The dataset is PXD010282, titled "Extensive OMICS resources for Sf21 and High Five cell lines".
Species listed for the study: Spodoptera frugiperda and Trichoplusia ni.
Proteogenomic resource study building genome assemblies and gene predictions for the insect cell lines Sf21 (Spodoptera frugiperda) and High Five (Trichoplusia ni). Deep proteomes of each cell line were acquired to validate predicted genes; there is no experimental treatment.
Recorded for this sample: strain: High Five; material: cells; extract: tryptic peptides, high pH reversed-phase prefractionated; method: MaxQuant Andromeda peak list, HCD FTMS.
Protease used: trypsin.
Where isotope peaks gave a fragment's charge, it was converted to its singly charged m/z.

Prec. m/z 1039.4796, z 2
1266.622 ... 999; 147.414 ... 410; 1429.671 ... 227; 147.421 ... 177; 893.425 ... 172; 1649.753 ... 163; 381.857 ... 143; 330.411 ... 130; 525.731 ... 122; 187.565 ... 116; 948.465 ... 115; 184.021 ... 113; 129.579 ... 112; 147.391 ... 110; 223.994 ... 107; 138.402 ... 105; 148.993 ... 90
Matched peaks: 893.425 = y8, 1266.622 = y11 +PYL, 1429.671 = y12 +Y, 1649.753 = y14 +GY
Best candidate: DVDVGYYPYLADVNTMSR
Estimated probability: 60%
Not ruled out: none
Measured neutral mass: 2076.945 Da